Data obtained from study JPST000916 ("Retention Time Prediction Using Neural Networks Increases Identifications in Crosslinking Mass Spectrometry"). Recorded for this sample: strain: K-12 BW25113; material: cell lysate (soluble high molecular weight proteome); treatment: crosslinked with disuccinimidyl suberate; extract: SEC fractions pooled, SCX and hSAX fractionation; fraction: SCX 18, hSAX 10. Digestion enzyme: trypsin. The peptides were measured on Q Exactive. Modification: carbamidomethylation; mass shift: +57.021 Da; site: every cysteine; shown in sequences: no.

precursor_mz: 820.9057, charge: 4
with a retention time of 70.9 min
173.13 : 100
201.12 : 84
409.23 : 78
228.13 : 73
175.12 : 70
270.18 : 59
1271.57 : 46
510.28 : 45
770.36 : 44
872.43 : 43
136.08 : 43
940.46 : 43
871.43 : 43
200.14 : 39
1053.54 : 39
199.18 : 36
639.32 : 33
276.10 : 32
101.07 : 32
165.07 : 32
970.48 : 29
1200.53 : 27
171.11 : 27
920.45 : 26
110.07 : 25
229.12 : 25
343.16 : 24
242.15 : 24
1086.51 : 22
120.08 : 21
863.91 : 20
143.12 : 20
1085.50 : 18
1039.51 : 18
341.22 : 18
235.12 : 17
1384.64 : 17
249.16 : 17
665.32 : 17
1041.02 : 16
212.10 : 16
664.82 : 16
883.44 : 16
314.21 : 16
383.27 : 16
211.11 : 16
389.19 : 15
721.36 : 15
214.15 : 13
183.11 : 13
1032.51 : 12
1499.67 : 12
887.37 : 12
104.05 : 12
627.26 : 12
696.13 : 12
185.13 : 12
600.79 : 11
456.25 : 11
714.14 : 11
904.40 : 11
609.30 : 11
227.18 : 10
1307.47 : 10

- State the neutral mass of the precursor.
  Subtract 1.00728 from the m/z and multiply the result by 4: 3279.594 Da.

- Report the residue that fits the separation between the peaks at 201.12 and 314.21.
  The observed gap, 113.09, agrees with the residue mass of leucine or isoleucine (L/I), 113.08.

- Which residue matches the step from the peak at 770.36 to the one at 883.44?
  The gap equals 113.08 and corresponds to leucine or isoleucine (L/I), which has a residue mass of 113.08.

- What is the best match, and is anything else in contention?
  SLIAGHMTEIM(+15.99)QLLNLDLADDSLMETPHR
Chance of being right: 0.99

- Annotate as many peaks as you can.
  y1 at 175.12; y3 at 409.23; y4 at 510.28; y5 at 639.32; y6 at 770.36; y7 at 883.44; y8 at 970.48; y9 at 1085.50; y10 at 1200.53; y11 at 1271.57; y12 at 1384.64; y13 at 1499.67; y15^2+ at 863.91; y16^2+ at 920.45; y18^2+ at 1041.02; b2 at 201.12; b3 at 314.21; b9 at 940.46; b10 at 1053.54; b11^2+ at 600.79; b12^2+ at 664.82; b13^2+ at 721.36; b2-H2O at 183.11; a2 at 173.13; internal IA at 185.13; internal LI-CO at 199.18; internal LN-CO at 200.14; internal QL-CO at 214.15; internal LI at 227.18; internal LN at 228.13; internal LD at 229.12; internal PH at 235.12; internal QL at 242.15; internal M(+15.99)Q at 276.10; internal LLN at 341.22; internal NLD at 343.16; internal IM(+15.99)Q at 389.19; internal LNLD at 456.25; imm(Q) at 101.07; imm(M) at 104.05; imm(H) at 110.07; b12^2+ M+1 at 665.32; y9 M+1 at 1086.51